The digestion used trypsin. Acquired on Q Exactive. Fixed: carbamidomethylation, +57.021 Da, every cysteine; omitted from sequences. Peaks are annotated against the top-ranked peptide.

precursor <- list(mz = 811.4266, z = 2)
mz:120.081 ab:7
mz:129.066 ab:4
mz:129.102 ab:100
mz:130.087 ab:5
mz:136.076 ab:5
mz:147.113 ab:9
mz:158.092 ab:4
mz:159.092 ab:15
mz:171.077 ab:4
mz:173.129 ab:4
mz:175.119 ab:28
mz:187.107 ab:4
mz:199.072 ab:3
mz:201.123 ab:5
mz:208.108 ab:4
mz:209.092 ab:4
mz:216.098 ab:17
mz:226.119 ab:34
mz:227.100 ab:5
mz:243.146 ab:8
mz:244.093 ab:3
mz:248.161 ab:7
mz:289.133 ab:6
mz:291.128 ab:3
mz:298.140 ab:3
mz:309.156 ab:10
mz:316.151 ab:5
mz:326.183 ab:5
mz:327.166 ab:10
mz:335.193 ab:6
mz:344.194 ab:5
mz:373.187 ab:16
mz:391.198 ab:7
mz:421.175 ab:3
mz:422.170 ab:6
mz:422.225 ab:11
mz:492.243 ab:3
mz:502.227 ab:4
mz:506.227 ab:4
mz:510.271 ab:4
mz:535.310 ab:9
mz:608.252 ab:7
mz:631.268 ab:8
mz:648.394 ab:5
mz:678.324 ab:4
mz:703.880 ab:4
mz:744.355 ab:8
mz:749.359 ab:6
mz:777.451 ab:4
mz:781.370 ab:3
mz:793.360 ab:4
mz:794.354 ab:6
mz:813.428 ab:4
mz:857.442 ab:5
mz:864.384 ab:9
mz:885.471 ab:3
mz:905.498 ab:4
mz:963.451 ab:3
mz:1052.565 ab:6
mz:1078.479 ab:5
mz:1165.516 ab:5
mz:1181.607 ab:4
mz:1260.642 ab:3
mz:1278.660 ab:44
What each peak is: [(147.113, "y1 +K"), (248.161, "y2 +T"), (335.193, "y3 +S"), (422.225, "y4 +S"), (535.310, "y5 +L"), (648.394, "y6 +I"), (905.498, "y8 +QE"), (1052.565, "y9 +F"), (1181.607, "y10 +E"), (1278.660, "y11 +P"), (703.880, "y12++ +K"), (216.098, "b2 +TN"), (344.194, "b3 +K"), (129.102, "y1-H2O"), (130.087, "y1-NH3"), (1260.642, "y11-H2O"), (199.072, "b2-NH3"), (326.183, "b3-H2O"), (327.166, "b3-NH3"), (502.227, "internal-PEFQ"), (744.355, "internal-PEFQEI"), (120.081, "Imm-F")]
Best hit: TNKPEFQEILSSTK [0.70]; alternatively TNKPEFQEIISSTK [0.25]
The I/L forms fit the peaks equally well.